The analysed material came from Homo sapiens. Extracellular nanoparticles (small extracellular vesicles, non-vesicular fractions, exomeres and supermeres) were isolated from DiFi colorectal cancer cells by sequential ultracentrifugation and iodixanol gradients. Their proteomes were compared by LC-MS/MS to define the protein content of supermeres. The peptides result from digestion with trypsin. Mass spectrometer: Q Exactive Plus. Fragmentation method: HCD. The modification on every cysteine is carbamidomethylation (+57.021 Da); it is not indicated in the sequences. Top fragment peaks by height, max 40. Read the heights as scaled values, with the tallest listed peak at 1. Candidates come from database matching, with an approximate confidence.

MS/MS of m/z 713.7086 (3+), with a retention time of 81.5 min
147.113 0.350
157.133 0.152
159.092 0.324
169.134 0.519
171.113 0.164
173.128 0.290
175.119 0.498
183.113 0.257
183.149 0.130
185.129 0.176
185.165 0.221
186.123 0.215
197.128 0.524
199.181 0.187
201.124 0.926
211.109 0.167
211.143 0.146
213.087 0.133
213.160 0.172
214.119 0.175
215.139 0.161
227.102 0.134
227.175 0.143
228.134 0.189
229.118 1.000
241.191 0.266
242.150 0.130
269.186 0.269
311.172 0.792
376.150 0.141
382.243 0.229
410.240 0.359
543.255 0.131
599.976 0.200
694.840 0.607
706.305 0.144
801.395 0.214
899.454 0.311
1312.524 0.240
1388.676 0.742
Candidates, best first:
1. EVIPVNVPEAQEEMKEVAK: fairly high
Modified residues: none
Calculated mass: 2138.0929 Da
Precursor error: +5.2 ppm
Share of listed intensity explained: 47%
Source protein: Bifunctional glutamate/proline--tRNA ligase (EPRS1, P07814)
Protein positions: 514-532
Species: Homo sapiens
Neutral mass: 2138.104 Da
Peak labels:
147.113 0.350 (y1)
157.133 0.152 (unknown)
159.092 0.324 (unknown)
169.134 0.519 (unknown)
171.113 0.164 (unknown)
173.128 0.290 (unknown)
175.119 0.498 (unknown)
183.113 0.257 (unknown)
183.149 0.130 (unknown)
185.129 0.176 (unknown)
185.165 0.221 (unknown)
186.123 0.215 (unknown)
197.128 0.524 (unknown)
199.181 0.187 (unknown)
201.124 0.926 (a2)
211.109 0.167 (b2-H2O)
211.143 0.146 (unknown)
213.087 0.133 (unknown)
213.160 0.172 (unknown)
214.119 0.175 (unknown)
215.139 0.161 (unknown)
227.102 0.134 (unknown)
227.175 0.143 (unknown)
228.134 0.189 (unknown)
229.118 1.000 (b2)
241.191 0.266 (unknown)
242.150 0.130 (unknown)
269.186 0.269 (unknown)
311.172 0.792 (int(PVN))
376.150 0.141 (unknown)
382.243 0.229 (unknown)
410.240 0.359 (int(PVNV))
543.255 0.131 (unknown)
599.976 0.200 (y16³⁺)
694.840 0.607 (y12²⁺)
706.305 0.144 (unknown)
801.395 0.214 (y14²⁺)
899.454 0.311 (y16²⁺)
1312.524 0.240 (unknown)
1388.676 0.742 (y12)